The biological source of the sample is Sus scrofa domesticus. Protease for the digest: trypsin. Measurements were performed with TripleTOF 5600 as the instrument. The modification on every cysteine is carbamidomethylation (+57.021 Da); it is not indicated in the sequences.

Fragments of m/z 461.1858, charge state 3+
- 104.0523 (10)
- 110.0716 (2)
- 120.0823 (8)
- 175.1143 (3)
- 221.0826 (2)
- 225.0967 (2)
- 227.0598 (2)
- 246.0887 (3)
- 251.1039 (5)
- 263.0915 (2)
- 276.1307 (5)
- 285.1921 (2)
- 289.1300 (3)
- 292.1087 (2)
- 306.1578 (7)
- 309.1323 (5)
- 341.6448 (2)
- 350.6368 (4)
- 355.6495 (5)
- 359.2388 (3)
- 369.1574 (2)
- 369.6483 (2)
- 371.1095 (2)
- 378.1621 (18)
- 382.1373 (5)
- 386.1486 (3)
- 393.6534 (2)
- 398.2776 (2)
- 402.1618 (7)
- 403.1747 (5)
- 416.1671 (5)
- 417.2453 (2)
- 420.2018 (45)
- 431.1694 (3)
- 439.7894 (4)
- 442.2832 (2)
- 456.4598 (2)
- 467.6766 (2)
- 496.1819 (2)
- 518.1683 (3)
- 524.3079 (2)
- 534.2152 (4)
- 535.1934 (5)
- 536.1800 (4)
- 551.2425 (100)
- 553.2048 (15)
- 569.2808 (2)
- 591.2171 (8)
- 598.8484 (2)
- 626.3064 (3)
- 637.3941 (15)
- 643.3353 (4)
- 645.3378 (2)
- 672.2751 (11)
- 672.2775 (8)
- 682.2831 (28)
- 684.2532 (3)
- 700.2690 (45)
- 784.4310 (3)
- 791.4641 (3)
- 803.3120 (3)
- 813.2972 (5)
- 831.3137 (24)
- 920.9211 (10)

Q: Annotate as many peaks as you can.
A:
306.1578: y2
420.2018: y3
551.2425: y4
682.2831: y5
341.6448: y5++
309.1323: b3
553.2048: b5
700.2690: b6
350.6368: b6++
831.3137: b7
289.1300: y2-NH3
403.1747: y3-NH3
534.2152: y4-NH3
535.1934: b5-H2O
536.1800: b5-NH3
813.2972: b7-H2O
672.2751: a6
803.3120: a7
246.0887: internal MN
382.1373: internal HED
496.1819: internal NHED
104.0523: imm M
110.0716: imm H
120.0823: imm F

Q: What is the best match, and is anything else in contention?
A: GNHEDFMMNMR
Est. probability: 99%

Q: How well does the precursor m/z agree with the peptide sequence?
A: theoretical_mz=461.1864; error=-1.3 ppm.

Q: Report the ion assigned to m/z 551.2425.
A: Ion: y4. m/z: 551.2425. Corresponds to the last 4 residues (MNMR), charge 1+.

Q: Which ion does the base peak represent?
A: That's y4 at m/z 551.2425, in other words the last 4 residues (MNMR), charge 1+.